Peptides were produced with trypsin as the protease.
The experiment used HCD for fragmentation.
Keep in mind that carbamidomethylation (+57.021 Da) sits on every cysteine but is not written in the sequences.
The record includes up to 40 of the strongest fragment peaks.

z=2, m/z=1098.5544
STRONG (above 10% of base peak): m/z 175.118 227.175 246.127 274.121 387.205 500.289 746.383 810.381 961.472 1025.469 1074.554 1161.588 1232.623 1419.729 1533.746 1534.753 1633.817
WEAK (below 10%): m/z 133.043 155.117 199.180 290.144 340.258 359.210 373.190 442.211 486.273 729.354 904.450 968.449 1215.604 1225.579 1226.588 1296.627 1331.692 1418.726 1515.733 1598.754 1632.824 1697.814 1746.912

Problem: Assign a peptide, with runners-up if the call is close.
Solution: CLLLVDSVASLGGTPLYM(ox)DR
ID confidence: very strong, 99%

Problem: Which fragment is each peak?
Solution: {"a1": 133.043, "y1": 175.118, "internal-LL-CO": 199.180, "internal-LL": 227.175, "a2": 246.127, "b2": 274.121, "y2": 290.144, "internal-LLL": 340.258, "a3": 359.210, "b3": 387.205, "b4": 500.289, "y6-CH4SO": 746.383, "y6": 810.381, "y8-CH4SO": 904.450, "y9-CH4SO": 961.472, "y8": 968.449, "y9": 1025.469, "y10-CH4SO": 1074.554, "y11-CH4SO": 1161.588, "y11": 1225.579, "y11 M+1": 1226.588, "y12-CH4SO": 1232.623, "y12": 1296.627, "y13-CH4SO": 1331.692, "y14-CH4SO": 1418.726, "y14-CH4SO M+1": 1419.729, "y15-CH4SO": 1533.746, "y15-CH4SO M+1": 1534.753, "y16-CH4SO": 1632.824, "y16-CH4SO M+1": 1633.817}